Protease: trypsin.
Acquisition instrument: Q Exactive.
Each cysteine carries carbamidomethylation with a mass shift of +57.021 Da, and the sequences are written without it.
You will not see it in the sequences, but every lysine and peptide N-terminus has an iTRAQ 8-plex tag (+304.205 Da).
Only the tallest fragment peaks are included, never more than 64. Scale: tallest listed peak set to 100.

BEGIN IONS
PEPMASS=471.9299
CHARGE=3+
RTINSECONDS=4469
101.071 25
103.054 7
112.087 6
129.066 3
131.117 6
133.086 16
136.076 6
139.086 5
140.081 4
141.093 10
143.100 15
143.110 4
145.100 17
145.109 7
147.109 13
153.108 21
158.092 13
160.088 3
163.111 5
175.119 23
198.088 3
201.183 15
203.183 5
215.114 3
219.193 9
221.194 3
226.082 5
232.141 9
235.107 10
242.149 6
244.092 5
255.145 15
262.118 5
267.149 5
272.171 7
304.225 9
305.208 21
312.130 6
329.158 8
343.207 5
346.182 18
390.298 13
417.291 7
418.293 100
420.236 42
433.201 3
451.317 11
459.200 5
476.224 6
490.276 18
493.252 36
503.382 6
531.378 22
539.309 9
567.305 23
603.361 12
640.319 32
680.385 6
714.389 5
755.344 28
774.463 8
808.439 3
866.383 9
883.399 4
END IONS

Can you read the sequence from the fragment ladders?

Precursor record: m/z 471.9299 | charge 3+ | neutral mass 1412.768 Da.

y ions: C-terminus first, starting mass water plus a proton (19.018):
y1 175.119: +156.101 = R
y2 232.141: +57.022 = G
y3 346.182: +114.041 = N
y4 493.252: +147.070 = F
y5 640.319: +147.067 = F
y6 755.344: +115.025 = D
y7 883.399: +128.055 = Q
From the last y ion to the intact peptide (MH+): 530.38 = a mass that would fit L/I + L/I, after taking off the terminal +304.21

From the N-terminus, the b series, with one proton (1.007) as its origin:
b1 418.293: +417.286 = L/I with the terminal +304.21
b2 531.378: +113.085 = L/I
b4 774.463: +243.085 = a gap consistent with D + Q, or E + N, or G + W

The matching sequence is LLQDFFNGR, which has a calculated mass of 1412.772 Da. Note that the steps do not separate L from I.

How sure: 99%
Peaks accounted for: 101.071 = immonium Q, 112.087 = immonium R-17, 158.092 = y1-17, 175.119 = y1, 215.114 = y2-17, 232.141 = y2, 242.149 = internal LQ, 244.092 = internal QD, 262.118 = internal FN, 329.158 = y3-17, 346.182 = y3, 390.298 = a1, 418.293 = b1, 433.201 = y7-18^2, 476.224 = y4-17, 493.252 = y4, 503.382 = a2, 531.378 = b2, 640.319 = y5, 755.344 = y6, 774.463 = b4, 866.383 = y7-17, 883.399 = y7